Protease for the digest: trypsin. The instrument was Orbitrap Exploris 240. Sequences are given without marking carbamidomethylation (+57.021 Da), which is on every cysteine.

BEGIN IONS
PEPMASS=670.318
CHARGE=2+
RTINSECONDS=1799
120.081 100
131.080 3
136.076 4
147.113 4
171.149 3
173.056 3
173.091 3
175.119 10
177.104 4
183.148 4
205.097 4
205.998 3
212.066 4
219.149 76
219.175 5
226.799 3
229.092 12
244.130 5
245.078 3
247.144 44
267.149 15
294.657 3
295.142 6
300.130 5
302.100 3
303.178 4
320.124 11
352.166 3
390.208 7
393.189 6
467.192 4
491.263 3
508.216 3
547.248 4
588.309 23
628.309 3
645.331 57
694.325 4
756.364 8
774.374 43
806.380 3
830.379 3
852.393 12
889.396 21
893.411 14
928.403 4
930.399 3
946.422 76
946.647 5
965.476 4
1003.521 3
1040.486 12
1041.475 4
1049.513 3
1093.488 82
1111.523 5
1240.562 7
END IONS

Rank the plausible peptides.
VFFGDEGPTSQR
Certainty: 99%

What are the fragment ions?
y1	175.119
y2	303.178
y3	390.208
y4	491.263
y5	588.309
y6	645.331
y7	774.374
y8	889.396
y9	946.422
y10	1093.488
y10^2	547.248
y11	1240.562
b2	247.144
y6-NH3	628.309
y7-H2O	756.364
y9-H2O	928.403
a2	219.149
internal GD	173.056
internal FG-CO	177.104
internal FG	205.097
internal DE	245.078
internal FF-CO	267.149
internal FF	295.142
internal GDE	302.100
internal FGD	320.124
internal FFG	352.166
internal FFGD	467.192
imm(F)	120.081

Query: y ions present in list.
y1, y2, y3, y4, y5, y6, y7, y8, y9, y10 and y11.

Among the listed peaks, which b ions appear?
b2.